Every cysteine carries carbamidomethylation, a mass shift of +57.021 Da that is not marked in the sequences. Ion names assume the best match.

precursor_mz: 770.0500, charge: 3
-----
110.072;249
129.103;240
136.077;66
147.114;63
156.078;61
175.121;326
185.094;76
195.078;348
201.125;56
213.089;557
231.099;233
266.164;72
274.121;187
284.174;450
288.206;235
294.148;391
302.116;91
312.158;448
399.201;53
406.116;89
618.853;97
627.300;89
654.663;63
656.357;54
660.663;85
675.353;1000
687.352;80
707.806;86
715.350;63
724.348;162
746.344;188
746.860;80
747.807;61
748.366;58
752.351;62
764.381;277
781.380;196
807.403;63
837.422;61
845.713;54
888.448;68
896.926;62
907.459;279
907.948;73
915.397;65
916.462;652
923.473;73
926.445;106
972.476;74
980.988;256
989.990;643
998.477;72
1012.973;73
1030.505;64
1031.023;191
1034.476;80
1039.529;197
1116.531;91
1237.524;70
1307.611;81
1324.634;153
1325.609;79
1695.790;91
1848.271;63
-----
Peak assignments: 147.114: y1 +K; 284.174: y2 +H; 399.201: y3 +D; 1116.531: y10; 627.300: y11++ +H; 1324.634: y12 +A; 837.422: y15++ +LHV; 916.462: y17++ +GT; 989.990: y18++ +F; 1039.529: y19++ +V; 231.099: b2 +(+42.01)-ST; 1012.973: b19++; 129.103: y1-H2O; 266.164: y2-H2O; 1307.611: y12-NH3; 907.459: y17-H2O++; 907.948: y17-NH3++; 980.988: y18-H2O++; 1030.505: y19-H2O++; 1031.023: y19-NH3++; 213.089: b2-H2O; 312.158: b3-H2O; 896.926: b17-H2O++; 764.381: precursor-NH3+++; 201.125: int(TV); 110.072: imm H
Leading candidate: (+42.01)-STVFGTLHVAHSSSLDEVDHK
Posterior probability: 99%
Modified residues: acetylation on the N-terminus | Formula: C100H154N28O35 | Monoisotopic mass: 2307.1131 Da | Protein's organism: Homo sapiens | Measured neutral mass: 2307.128 Da

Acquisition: The sample under study is from Homo sapiens. The peptides come from proteins digested with trypsin. Peptide fragmentation: HCD.